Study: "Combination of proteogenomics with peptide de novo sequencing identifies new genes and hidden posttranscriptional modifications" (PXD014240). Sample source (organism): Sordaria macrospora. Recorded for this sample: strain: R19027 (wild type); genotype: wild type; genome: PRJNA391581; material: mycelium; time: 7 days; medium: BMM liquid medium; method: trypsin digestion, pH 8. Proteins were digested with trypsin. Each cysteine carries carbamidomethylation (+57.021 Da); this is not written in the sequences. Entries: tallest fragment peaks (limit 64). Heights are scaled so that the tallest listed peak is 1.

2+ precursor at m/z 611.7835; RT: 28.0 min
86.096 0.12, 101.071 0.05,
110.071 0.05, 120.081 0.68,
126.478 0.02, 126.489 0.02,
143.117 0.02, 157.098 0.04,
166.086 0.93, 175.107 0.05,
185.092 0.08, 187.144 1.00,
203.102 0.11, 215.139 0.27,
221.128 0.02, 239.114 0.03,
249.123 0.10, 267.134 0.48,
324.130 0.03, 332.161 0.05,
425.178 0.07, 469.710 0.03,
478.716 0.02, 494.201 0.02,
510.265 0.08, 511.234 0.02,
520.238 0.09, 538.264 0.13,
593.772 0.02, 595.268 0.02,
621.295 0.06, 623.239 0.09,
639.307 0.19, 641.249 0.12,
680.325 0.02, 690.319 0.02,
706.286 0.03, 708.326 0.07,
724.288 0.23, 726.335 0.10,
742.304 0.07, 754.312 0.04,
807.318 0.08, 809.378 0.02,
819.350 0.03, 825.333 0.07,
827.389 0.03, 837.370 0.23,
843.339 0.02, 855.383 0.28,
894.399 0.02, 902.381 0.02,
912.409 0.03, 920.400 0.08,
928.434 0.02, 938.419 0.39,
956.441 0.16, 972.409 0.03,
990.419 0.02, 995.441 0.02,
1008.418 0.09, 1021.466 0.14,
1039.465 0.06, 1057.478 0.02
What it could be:
1. TLADHTSETTF | confident
Chemical formula: C52H79N13O21
Monoisotopic mass: 1221.5513 Da
Error: +0.9 ppm
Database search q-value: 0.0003
From protein: Proteinase inhibitor I78 (SMACR_03762, A0A8S8ZMD2)
Location: 29-39
Species: Sordaria macrospora
Observed mass: 1221.552 Da
Cleavage: one end was not made by the enzyme
Order not shown by the fragments: T1-L2, A3-H5
Explained peaks: a2 = 187.144 | y1 = 166.086 | imm(F) = 120.081 | y2 = 267.134 | b9-H2O = 938.419 | b8 = 855.383 | b2 = 215.139 | b8-H2O = 837.370 | b6 = 639.307 | b9 = 956.441 | b5 = 538.264 | imm(L/I) = 86.096 | int(TT) = 203.102 | y2-H2O = 249.123 | b7 = 726.335 | b10-H2O²⁺ = 520.238 | y9 = 1008.418 | int(TT-H2O) = 185.092 | a5 = 510.265 | int(ADHT) = 425.178 | b7-H2O = 708.326 | b10-H2O = 1039.465 | b6-H2O = 621.295 | int(TT-CO) = 175.107 | imm(H) = 110.071 | int(ADH) = 324.130 | int(HT) = 239.114 | b9-H2O²⁺ = 469.710 | a8 = 827.389 | y9-H2O = 990.419 | a9 = 928.434 | b9²⁺ = 478.716 | b10 = 1057.478